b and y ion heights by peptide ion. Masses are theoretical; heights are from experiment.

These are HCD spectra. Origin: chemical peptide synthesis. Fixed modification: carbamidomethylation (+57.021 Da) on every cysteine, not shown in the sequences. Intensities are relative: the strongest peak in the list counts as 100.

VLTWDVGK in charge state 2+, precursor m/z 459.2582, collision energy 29
147.113 3 y1
204.134 13 y2
213.160 29 b2
303.203 24 y3
314.207 2 b3
353.182 3 y6^2
418.230 19 y4
604.309 19 y5
615.314 1 b5
705.357 100 y6
818.441 21 y7

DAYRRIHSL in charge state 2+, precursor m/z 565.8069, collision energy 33
110.071 14 imm(H)
132.102 3 y1
219.134 11 y2
356.193 5 y3
456.744 16 b7^2
500.260 14 b8^2
506.236 3 b4
508.293 100 y8^2
625.378 5 y5

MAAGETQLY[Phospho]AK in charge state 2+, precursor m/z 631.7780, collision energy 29
147.113 5 y1
203.085 70 b2
218.150 14 y2
274.122 29 b3
331.143 7 b4
402.189 3 y6^2
460.186 5 b5
461.180 34 y3
495.221 5 y8^2
530.739 19 y9^2
566.258 10 y10^2
574.264 30 y4
689.292 2 b7
702.322 9 y5
802.376 2 b8
803.370 65 y6
932.412 13 y7
989.434 80 y8
1045.406 1 b9
1060.471 100 y9
1116.443 1 b10
1131.508 35 y10

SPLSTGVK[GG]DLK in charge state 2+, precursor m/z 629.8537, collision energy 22
147.113 15 y1
185.092 24 b2
260.197 51 y2
298.176 45 b3
375.224 17 y3
385.208 31 b4
481.269 3 y8^2
486.256 15 b5
537.811 41 y9^2
543.277 7 b6
586.338 50 y10^2
617.362 28 y4
642.346 15 b7
716.430 13 y5
773.452 57 y6
874.499 55 y7
884.484 15 b8
961.531 100 y8
999.511 48 b9
1074.615 36 y9
1112.595 16 b10

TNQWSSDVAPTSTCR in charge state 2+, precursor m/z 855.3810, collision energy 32
175.119 4 y1
216.098 20 b2
335.150 5 y2
344.156 39 b3
436.197 4 y3
523.229 7 y4
530.236 15 b4
617.268 5 b5
624.277 3 y5
704.300 7 b6
721.330 100 y6
792.367 73 y7
819.327 2 b7
891.435 30 y8
918.395 3 b8
989.432 3 b9
1006.462 19 y9
1093.494 41 y10
1180.526 79 y11
1366.606 40 y12
1494.664 4 y13

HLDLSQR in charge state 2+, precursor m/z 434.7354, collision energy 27
175.119 10 y1
251.150 45 b2
252.150 1 y4^2
366.177 10 b3
390.210 7 y3
479.261 4 b4
503.294 31 y4
566.293 2 b5
618.321 100 y5
694.352 4 b6
731.405 96 y6

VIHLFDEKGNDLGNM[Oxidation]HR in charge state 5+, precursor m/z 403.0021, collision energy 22
175.119 22 y1
230.110 8 y3^2
287.132 8 y4^2
312.178 33 y2
315.642 83 y5^2
350.219 53 b3
363.203 14 b6^2
372.185 97 y6^2
386.521 8 y10^3
429.535 100 y11^3
429.698 19 y7^2
459.213 8 y3
463.303 19 b4
467.877 97 y12^3
515.230 78 y9^2
516.900 64 y13^3
554.595 100 y14^3
573.256 17 y4
579.278 25 y10^2
600.281 53 y15^3
630.278 58 y5
634.817 44 b11^2
643.799 8 y11^2
701.312 25 y12^2
743.362 6 y6
774.847 19 y13^2

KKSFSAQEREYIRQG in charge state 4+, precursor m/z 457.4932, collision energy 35
129.102 10 b2^2
204.098 2 y2
257.197 2 b2
325.187 3 b6^2
344.229 3 b3
360.199 16 y3
417.214 1 y10^3
453.738 3 b8^2
461.249 15 y7^2
473.283 11 y4
491.298 2 b4
525.770 47 y8^2
566.957 3 y14^3
578.330 2 b5
589.799 100 y9^2
596.309 2 b10^2
625.318 68 y10^2
636.346 6 y5
649.367 2 b6
668.834 30 y11^2
742.368 2 y12^2
765.389 4 y6
785.884 5 y13^2

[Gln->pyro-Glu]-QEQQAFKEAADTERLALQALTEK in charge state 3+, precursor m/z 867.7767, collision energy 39
147.113 45 y1
241.082 37 b2
276.155 21 y2
369.140 100 b3
377.203 51 y3
490.287 14 y4
497.199 79 b4
561.324 13 y5
568.236 64 b5
686.893 13 y12^2
689.383 6 y6
715.305 7 b6
802.467 7 y7
815.444 14 y15^2
864.913 4 b15^2
873.504 4 y8
879.965 18 y16^2
900.432 14 b16^2
944.013 11 y17^2
956.974 17 b17^2
972.442 11 b8
1017.547 12 y18^2
1021.003 16 b18^2
1043.479 5 b9
1053.066 5 y19^2
1056.521 10 b19^2
1229.543 4 b11
1372.779 4 y12
1629.881 5 y15
1758.923 5 y16

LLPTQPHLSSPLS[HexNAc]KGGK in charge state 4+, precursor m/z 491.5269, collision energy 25
227.175 29 b2
261.156 2 y3
445.253 2 y7^2
568.317 2 b14^3
579.644 100 y15^3
617.339 3 y16^3
705.883 10 y12^2
769.912 4 y13^2
820.436 4 y14^2
889.499 1 y7
1063.563 1 y9